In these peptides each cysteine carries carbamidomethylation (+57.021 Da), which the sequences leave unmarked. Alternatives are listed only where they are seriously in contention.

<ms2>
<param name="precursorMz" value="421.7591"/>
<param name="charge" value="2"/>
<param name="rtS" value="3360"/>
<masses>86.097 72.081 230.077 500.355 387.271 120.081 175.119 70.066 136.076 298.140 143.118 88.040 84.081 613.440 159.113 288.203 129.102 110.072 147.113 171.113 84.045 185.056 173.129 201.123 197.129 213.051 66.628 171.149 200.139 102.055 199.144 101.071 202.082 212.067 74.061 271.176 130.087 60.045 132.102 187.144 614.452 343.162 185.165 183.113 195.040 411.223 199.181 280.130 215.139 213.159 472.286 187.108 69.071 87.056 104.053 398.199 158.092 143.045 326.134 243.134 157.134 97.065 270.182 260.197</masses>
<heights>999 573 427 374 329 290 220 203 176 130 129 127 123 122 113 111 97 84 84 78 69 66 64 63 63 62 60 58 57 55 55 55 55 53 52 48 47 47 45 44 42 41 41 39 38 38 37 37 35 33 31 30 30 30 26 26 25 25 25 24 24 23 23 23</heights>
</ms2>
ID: DNILVIR (0.99)
Elemental formula: C37H67N11O11
Monoisotopic mass: 841.5022 Da
Precursor mass error: +1.8 ppm
Matched intensity: 56%
Cleavages seen: 5 of 6
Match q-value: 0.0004
Taxon: Giardia intestinalis
Measured neutral mass: 841.504 Da
Stretches of unproven order: D1-N2
Peak labels:
72.08,Imm-V
86.10,Imm-L/I
87.06,Imm-N
88.04,a_1
158.09,y_1-17
175.12,y_1
185.17,int(LV-28)
202.08,a_2
212.07,b_2-18
213.05,b_2-17
213.16,int(LV)
230.08,b_2
271.18,y_2-17
288.20,y_2
326.13,b_3-17
343.16,b_3
387.27,y_3
500.36,y_4
613.44,y_5

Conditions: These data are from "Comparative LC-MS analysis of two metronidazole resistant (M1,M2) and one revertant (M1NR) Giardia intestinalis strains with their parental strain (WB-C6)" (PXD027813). The sample was taken from Giardia lamblia ATCC 50803. Experimental condition: material: trophozoite cells; medium: TYI-S-33; strain: WB-C6; genotype: parental, metronidazole sensitive. Enzymatic digestion was performed using trypsin. Spectra were recorded on Q Exactive Plus using HCD fragmentation.